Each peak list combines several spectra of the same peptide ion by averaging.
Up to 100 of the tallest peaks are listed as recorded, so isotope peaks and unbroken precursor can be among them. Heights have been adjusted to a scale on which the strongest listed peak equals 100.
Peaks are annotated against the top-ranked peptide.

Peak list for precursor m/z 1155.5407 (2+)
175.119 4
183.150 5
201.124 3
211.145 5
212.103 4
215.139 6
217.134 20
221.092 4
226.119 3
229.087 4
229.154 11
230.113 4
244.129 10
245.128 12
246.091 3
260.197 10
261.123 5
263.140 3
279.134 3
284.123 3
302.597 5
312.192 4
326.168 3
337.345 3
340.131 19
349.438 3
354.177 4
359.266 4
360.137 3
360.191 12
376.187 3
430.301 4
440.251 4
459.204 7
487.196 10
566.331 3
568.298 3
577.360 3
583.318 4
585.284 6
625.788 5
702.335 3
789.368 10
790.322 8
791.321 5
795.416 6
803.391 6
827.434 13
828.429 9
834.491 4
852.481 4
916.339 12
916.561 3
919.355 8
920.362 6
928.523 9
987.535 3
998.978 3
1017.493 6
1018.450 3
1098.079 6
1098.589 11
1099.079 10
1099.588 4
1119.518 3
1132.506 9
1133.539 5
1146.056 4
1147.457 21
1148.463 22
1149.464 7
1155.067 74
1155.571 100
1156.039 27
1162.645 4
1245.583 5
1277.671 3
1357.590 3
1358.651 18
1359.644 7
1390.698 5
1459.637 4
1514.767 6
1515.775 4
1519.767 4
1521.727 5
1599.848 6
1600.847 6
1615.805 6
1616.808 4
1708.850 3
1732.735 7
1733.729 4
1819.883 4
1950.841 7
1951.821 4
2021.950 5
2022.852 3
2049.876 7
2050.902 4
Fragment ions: 175.119 (y1 +R); 702.335 (y6); 789.368 (y7 +S); 1017.493 (y9 +LD); 1132.506 (y10 +D); 1245.583 (y11 +I); 1358.651 (y12 +L); 1514.767 (y14 +GV); 1615.805 (y15 +T); 1819.883 (y17 +GF); 246.091 (b2 +MN); 360.137 (b3 +N); 1521.727 (b14); 459.204 (y4-NH3); 1359.644 (y12 isotope); 1515.775 (y14 isotope); 1616.808 (y15 isotope)
Candidate: MNNMGFTGVLIDLDSPESVDR (near certain, 99%)
Formula: C97H156N26O35S2
Monoisotopic mass: 2309.0668 Da
Matched intensity: 13%
Cleavages seen: 12 of 20
Order not shown by the fragments: M1-N2, G5-F6, G8-V9, L13-D14, P16-D20

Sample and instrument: The sample derives from Escherichia coli. Fragmentation was done with HCD.